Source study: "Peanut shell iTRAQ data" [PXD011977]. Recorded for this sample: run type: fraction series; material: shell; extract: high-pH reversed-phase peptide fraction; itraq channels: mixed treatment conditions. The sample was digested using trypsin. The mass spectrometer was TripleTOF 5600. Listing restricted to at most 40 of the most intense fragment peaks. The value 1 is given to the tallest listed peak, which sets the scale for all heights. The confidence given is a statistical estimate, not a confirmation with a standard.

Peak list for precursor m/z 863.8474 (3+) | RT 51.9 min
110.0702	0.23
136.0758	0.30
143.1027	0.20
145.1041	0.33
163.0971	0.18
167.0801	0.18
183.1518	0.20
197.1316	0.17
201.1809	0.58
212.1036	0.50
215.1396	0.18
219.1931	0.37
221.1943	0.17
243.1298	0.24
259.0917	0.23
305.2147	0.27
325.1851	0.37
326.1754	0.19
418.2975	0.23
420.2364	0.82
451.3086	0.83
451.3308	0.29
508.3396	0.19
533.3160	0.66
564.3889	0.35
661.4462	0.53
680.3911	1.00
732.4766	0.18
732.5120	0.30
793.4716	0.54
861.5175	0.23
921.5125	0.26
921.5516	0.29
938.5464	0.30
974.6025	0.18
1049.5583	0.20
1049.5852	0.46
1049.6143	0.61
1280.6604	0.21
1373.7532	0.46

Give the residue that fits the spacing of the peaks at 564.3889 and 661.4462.
With a residue mass of 97.0528, proline (P) matches the gap of 97.0573.

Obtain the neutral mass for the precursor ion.
It is 2588.520 Da, since (m/z − 1.00728) × 3 gives that value.

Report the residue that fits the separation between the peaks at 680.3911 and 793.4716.
The difference is 113.0805, which corresponds to leucine or isoleucine (L/I), residue mass 113.0841.

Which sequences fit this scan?
[+304.2054]-DIFLQQPNLLELEAPIK[+304.2054]
Estimated probability: 99%

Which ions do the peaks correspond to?
325.1851 → internal PNL
420.2364 → b1
451.3086 → y1
533.3160 → b2
564.3889 → y2
661.4462 → y3
680.3911 → b3
732.4766 → y4
793.4716 → b4
861.5175 → y5
921.5125 → b5
974.6025 → y6
1049.5852 → b6
1373.7532 → b9

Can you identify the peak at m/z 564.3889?
mz=564.3889; ion=y2; description=the last 2 residues (IK), charge 1+

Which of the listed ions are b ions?
b1, b2, b3, b4, b5, b6 and b9.

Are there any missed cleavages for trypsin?
Zero missed sites.

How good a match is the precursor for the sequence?
Taking 863.8419 as the calculated m/z, the error equals +6.4 ppm.